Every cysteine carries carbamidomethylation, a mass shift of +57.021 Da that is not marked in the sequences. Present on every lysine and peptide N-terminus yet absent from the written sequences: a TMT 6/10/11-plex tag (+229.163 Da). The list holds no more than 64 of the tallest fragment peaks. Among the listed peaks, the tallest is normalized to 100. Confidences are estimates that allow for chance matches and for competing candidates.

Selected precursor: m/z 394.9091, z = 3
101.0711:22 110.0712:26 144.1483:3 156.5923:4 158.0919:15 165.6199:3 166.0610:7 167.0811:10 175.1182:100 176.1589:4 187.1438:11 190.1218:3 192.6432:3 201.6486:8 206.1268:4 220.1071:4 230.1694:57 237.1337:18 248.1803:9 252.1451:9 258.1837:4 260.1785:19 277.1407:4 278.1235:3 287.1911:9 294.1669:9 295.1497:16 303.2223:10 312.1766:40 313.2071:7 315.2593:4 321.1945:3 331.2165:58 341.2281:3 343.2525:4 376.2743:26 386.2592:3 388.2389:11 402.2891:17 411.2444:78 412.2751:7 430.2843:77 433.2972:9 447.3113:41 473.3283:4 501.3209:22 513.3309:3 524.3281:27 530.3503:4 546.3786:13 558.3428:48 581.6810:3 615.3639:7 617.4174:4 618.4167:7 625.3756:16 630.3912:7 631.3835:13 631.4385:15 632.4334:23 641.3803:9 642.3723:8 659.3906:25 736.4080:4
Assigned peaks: 175.1182 y1 +R, 312.1766 y2 +H, 156.5923 y2++, 411.2444 y3 +V, 206.1268 y3++, 524.3281 y4 +I, 625.3756 y5 +T, 331.2165 b1 +T, 430.2843 b2 +V, 558.3428 b3 +Q, 659.3906 b4 +T, 158.0919 y1-NH3, 294.1669 y2-H2O, 295.1497 y2-NH3, 736.4080 y6-NH3, 412.2751 b2-H2O, 641.3803 b4-H2O, 303.2223 a1, 402.2891 a2, 530.3503 a3, 237.1337 int. VH, 101.0711 immonium Q, 110.0712 immonium H, 230.1694 cleaved tag
Peptide: TVQTIVHR (99%)
Modified residues: only the fixed ones
Intensity explained: 66%
Species: Mus musculus
Order not shown by the fragments: none

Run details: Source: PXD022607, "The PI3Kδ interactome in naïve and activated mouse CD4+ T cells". Sampled organism(s): Mus musculus. The sample: material: CD4+ T cell blasts; extract: streptavidin affinity purification; mixed: p110δ-AviTag vs control pull-down, unstimulated vs TCR-stimulated. Protease: trypsin. The instrument was Q Exactive Plus, and the fragmentation method was HCD.